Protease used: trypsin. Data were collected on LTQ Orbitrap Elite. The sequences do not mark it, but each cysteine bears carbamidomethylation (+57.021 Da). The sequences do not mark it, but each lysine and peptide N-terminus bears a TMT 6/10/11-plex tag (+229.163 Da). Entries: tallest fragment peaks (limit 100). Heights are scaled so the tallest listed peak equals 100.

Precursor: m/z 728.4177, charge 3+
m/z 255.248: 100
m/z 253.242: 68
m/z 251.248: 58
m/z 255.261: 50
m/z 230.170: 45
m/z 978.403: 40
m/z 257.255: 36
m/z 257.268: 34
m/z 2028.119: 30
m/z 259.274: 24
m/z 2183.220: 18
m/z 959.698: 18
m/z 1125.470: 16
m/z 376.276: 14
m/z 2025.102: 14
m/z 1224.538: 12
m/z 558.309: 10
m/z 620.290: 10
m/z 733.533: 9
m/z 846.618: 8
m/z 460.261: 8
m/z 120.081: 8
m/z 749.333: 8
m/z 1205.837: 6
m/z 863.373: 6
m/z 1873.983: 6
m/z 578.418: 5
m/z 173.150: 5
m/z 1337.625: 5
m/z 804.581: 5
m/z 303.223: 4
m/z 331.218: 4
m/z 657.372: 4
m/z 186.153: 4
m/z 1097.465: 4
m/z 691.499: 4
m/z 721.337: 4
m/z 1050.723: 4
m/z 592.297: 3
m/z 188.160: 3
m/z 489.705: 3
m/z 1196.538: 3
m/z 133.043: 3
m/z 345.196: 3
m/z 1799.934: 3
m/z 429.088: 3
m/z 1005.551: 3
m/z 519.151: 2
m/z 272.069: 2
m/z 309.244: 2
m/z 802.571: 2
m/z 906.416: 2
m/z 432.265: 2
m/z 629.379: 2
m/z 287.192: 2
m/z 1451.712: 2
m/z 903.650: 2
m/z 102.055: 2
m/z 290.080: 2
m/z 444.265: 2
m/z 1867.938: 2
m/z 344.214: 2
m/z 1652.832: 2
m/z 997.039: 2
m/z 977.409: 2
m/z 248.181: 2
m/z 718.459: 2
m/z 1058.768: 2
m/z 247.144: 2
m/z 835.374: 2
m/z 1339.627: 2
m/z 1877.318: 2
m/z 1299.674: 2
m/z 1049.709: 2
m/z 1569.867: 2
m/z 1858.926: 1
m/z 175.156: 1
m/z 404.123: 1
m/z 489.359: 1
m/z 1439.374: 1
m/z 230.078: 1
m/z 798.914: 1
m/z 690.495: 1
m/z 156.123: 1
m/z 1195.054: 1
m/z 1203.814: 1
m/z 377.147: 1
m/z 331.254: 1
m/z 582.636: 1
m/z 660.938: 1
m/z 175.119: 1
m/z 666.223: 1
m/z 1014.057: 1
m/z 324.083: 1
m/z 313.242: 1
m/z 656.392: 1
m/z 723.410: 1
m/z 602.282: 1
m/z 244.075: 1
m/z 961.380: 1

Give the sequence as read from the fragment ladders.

The precursor sits at m/z 728.4177 with charge 3+, so the neutral mass is 2182.231 Da.

Beginning at water plus a proton (19.018), read the y ions from the C-terminus:
y1 376.276: +357.258 = K(+229.16)
y2 733.533: +357.257 = K(+229.16)
y3 846.618: +113.085 = L/I
y4 959.698: +113.080 = L/I
y5 1058.768: +99.070 = V
y6 1205.837: +147.069 = F
From the final y ion to the full peptide (MH+): 977.40 = an unread stretch

b series, reading in from the N-terminus, initial value a proton (1.007):
b1 331.218: +330.211 = T with the terminal +229.16
b2 460.261: +129.043 = E
b3 620.290: +160.029 = C(+57.02)
b4 749.333: +129.043 = E
b5 863.373: +114.040 = N
b6 978.403: +115.030 = D
b7 1125.470: +147.067 = F
b8 1224.538: +99.068 = V
b9 1337.625: +113.087 = L/I
Between the last b ion and the whole peptide (MH+ - H2O): 827.60 = an unread stretch

Sequence matched: TECENDFVLIKK (theoretical mass 2182.228 Da). Caveat: nothing in these steps tells L from I.

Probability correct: 0.99
Peak assignments:
mz,ion
376.28,y1 +K
733.53,y2 +K
846.62,y3 +I
959.70,y4 +L
1058.77,y5 +V
1205.84,y6 +F
660.94,y7^2 +D
331.22,b1 +T
460.26,b2 +E
620.29,b3 +C
749.33,b4 +E
863.37,b5 +N
978.40,b6 +D
1125.47,b7 +F
1224.54,b8 +V
1337.63,b9 +L
602.28,b3-H2O
961.38,b6-NH3
303.22,a1
432.27,a2
592.30,a3
721.34,a4
1196.54,a8
2183.22,p
377.15,int NDF
404.12,int CEN
519.15,int CEND
102.06,imm E
120.08,imm F
133.04,imm C(cam)
230.17,tag ion